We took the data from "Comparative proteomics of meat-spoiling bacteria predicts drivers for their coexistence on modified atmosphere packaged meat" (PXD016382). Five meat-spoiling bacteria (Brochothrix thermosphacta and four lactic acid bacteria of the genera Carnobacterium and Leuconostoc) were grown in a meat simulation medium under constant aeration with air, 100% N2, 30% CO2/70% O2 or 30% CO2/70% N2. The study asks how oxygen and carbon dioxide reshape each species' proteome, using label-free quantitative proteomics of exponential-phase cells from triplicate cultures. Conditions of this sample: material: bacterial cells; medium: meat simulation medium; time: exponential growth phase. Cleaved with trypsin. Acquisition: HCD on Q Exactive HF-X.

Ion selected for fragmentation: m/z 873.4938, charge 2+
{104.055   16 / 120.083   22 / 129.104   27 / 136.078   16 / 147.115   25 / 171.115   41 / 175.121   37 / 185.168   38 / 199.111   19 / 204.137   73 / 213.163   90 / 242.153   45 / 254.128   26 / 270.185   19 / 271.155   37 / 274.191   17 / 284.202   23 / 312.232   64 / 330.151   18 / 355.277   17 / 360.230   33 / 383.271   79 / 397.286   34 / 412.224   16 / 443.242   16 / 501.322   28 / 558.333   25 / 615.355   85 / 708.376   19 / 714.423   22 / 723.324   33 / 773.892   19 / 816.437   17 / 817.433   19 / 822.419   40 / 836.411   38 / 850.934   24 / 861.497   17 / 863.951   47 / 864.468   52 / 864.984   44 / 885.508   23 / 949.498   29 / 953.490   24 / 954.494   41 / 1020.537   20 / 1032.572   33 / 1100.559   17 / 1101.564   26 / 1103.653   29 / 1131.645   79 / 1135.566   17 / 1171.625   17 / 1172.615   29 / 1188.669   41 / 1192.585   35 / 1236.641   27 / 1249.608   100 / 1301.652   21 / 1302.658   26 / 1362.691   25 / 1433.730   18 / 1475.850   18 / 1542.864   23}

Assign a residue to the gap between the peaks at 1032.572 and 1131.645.
It works out to 99.073, which fits valine (V) (residue mass 99.068).

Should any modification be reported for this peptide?
No, none to report.

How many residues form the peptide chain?
Length: 17 residues.

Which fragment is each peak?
{"y1": 147.115, "y2": 204.137, "y4": 360.230, "y6": 558.333, "y7": 615.355, "y8": 714.423, "y9": 861.497, "y15": 1475.850, "b2": 271.155, "b8": 885.508, "b9": 1032.572, "b10": 1131.645, "b11": 1188.669, "b15": 1542.864, "y1-H2O": 129.104, "b2-NH3": 254.128, "a10": 1103.653, "p-NH3^2": 864.984, "int(PTGVG)": 412.224, "imm F": 120.083}

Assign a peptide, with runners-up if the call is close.
NRPIGSFLFVGPTGVGK
Reliability: very likely, 90%
Further peaks fit a co-eluting peptide: TPMLEAFHEADNVLR, 2+, precursor 871.94. Ions: y1 175.121, b2 199.111, b3 330.151, y4 501.322, y7 816.437, y8 953.490, y9 1100.559